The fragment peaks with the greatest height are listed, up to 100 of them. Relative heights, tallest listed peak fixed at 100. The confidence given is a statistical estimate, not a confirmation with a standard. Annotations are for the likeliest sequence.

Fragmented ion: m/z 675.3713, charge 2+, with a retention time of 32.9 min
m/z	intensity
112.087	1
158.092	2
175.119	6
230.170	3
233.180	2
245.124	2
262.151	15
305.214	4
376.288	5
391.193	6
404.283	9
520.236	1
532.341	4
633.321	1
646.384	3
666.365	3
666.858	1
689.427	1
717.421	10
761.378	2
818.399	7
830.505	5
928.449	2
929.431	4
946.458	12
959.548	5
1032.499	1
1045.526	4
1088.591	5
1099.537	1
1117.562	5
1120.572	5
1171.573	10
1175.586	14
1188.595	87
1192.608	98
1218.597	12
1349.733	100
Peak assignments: 175.119 [y1 +R], 262.151 [y2 +S], 391.193 [y3 +E], 520.236 [y4 +E], 633.321 [y5 +L], 761.378 [y7 +GA], 818.399 [y8 +G], 946.458 [y9 +Q], 404.283 [b1 +[TMTpro]-V], 532.341 [b2 +Q], 646.384 [b4 +GG], 717.421 [b5 +A], 830.505 [b6 +L], 959.548 [b7 +E], 1088.591 [b8 +E], 158.092 [y1-NH3], 245.124 [y2-NH3], 928.449 [y9-H2O], 929.431 [y9-NH3], 376.288 [a1], 689.427 [a5], 666.365 [precursor-H2O²⁺], 666.858 [precursor-NH3²⁺], 1349.733 [precursor], 112.087 [Imm-R-NH3], 305.214 [whole tag]
Potential peptides: {"[TMTpro]-VQGGALEESR": "high"}
Molecular formula: C50[13C]7H97N15[15N]2O20; Mass error: +0.7 ppm; Matched intensity: 47%; Measured neutral mass: 1348.728 Da; Stretches of unproven order: none

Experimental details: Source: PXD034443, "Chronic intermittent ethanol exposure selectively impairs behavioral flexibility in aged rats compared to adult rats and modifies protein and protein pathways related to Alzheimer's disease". Sample origin: Rattus norvegicus. Experimental condition: material: hippocampus; time: aged (70 weeks old at start); tmt mix: ethanol gavage and water gavage rats; fraction: 14. The proteins were cleaved with trypsin. The experiment used Q Exactive HF as its mass spectrometer.